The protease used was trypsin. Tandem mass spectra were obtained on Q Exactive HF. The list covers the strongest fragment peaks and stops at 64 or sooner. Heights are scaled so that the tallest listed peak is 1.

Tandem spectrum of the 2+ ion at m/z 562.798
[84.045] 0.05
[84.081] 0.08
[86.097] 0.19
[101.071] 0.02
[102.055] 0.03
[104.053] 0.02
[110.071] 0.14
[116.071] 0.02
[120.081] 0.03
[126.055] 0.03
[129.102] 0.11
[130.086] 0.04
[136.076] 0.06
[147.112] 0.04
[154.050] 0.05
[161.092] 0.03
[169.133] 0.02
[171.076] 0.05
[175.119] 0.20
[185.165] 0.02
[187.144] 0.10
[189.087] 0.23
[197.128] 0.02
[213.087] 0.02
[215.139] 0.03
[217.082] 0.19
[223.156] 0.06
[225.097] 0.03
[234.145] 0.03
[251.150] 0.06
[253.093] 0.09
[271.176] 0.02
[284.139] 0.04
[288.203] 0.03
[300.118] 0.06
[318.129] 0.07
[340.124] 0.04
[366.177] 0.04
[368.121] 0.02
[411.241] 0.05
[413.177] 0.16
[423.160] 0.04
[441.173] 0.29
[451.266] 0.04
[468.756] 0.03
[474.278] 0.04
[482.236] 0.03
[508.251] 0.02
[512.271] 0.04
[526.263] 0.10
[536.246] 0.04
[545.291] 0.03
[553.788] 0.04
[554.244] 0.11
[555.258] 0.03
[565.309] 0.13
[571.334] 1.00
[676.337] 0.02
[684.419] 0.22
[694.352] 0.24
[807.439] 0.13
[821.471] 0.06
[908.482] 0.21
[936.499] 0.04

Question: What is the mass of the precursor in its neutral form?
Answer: 1123.581 Da, found by subtracting 1.00728 from the m/z and multiplying the difference by 2.

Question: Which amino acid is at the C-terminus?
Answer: Arginine, i.e. R.

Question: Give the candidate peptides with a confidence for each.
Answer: TSDHIPWLR
Match confidence: secure, 99%
Next best: -

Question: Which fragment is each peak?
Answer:
| m/z | ion |
|---|---|
| 86.10 | imm(L/I) |
| 110.07 | imm(H) |
| 161.09 | a2 |
| 171.08 | b2-H2O |
| 175.12 | y1 |
| 189.09 | b2 |
| 223.16 | internal-HI-CO |
| 225.10 | internal-DH-CO |
| 251.15 | internal-HI |
| 253.09 | internal-DH |
| 271.18 | y2-NH3 |
| 284.14 | internal-PW |
| 288.20 | y2 |
| 340.12 | internal-SDH |
| 366.18 | internal-DHI |
| 411.24 | y6^2+ |
| 413.18 | a4 |
| 423.16 | b4-H2O |
| 441.17 | b4 |
| 468.76 | y7^2+ |
| 474.28 | y3 |
| 512.27 | y8^2+ |
| 536.25 | b5-H2O |
| 553.79 | precursor-H2O^2+ |
| 571.33 | y4 |
| 684.42 | y5 |
| 821.47 | y6 |
| 936.50 | y7 |
Probably mixed in: SETLENYIR/2 at m/z 562.78, with b2 217.08, b3 318.13, y3 451.27, y4 565.31, y5 694.35, y6 807.44, y7 908.48